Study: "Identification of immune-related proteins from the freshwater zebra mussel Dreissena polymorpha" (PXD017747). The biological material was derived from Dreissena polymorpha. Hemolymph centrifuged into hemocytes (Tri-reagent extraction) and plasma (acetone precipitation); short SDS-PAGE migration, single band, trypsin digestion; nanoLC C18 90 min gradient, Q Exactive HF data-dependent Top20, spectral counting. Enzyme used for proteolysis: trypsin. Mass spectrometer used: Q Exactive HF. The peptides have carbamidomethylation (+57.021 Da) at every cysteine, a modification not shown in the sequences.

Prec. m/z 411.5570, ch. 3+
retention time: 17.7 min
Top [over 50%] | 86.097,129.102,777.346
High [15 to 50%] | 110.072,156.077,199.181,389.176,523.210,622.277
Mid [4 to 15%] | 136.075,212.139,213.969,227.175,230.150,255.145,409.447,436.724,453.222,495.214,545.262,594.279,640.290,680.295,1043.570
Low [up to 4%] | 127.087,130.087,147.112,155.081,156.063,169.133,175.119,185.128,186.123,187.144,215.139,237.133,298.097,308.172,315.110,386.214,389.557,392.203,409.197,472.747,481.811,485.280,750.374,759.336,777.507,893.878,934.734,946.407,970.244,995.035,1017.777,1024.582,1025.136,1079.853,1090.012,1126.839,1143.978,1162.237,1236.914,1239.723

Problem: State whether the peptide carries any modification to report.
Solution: No, nothing to report.

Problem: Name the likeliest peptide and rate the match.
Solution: LLTKPGCAHVH
ID confidence: 0.99

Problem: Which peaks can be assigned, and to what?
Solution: 86.097 = imm L/I | 110.072 = imm H | 127.087 = int(PG-CO) | 155.081 = int(PG) | 156.077 = y1 | 187.144 = int(LT-CO) | 199.181 = a2 | 212.139 = int(TK-H2O) | 215.139 = int(LT) | 227.175 = b2 | 230.150 = int(TK) | 237.133 = y2-H2O | 255.145 = y2 | 308.172 = int(AHV) | 315.110 = int(PGC) | 389.176 = y7(2+) | 392.203 = y3 | 453.222 = y8(2+) | 523.210 = int(PGCAH) | 622.277 = int(PGCAHV) | 680.295 = y6 | 777.346 = y7

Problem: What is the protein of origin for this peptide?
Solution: lysozyme (DPMN_110550, A0A9D4KC82), residues 149 to 159.

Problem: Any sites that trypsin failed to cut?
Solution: None were missed.